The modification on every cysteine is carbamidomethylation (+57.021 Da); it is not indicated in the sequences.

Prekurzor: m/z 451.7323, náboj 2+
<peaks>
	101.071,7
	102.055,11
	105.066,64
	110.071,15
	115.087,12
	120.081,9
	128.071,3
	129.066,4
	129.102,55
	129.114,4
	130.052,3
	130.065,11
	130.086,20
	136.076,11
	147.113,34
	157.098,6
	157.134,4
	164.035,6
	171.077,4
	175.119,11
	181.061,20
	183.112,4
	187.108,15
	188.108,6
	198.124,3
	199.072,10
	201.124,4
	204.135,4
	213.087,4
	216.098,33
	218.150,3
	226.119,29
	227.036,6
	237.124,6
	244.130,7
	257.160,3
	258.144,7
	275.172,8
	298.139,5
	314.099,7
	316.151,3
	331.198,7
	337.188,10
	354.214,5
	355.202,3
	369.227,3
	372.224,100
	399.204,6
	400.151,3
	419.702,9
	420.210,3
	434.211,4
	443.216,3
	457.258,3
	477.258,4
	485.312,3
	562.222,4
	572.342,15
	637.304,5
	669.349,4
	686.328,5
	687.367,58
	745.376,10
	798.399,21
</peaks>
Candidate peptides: {"SQDSLPQK": 0.99}
PTMs: none
Formula: C37H63N11O15
Theoretical neutral mass: 901.4505 Da
Error: -0.5 ppm
Bond coverage: 6 of 7
Observed mass: 901.450 Da
Order not fixed by the main ion series: S1-Q2
Interpreted peaks: 101.071 immonium Q; 129.102 y1-H2O; 130.086 y1-NH3; 147.113 y1; 183.112 int(SL-H2O); 198.124 int(PQ-CO); 199.072 b2-NH3; 201.124 int(SL); 216.098 b2; 226.119 int(PQ); 257.160 y2-H2O; 258.144 y2-NH3; 275.172 y2; 298.139 int(DSL-H2O); 314.099 b3-NH3; 316.151 int(DSL); 354.214 y3-H2O; 372.224 y3; 400.151 b4-H2O; 443.216 precursor-NH3^2; 485.312 y4; 572.342 y5; 687.367 y6; 798.399 y7-NH3

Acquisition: Taxonomy: Homo sapiens. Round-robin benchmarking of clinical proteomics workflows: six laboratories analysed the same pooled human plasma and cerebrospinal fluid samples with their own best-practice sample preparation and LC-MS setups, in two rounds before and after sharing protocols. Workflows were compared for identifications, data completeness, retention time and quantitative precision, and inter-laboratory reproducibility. The proteins underwent trypsin digestion. Fragment ions were generated by HCD.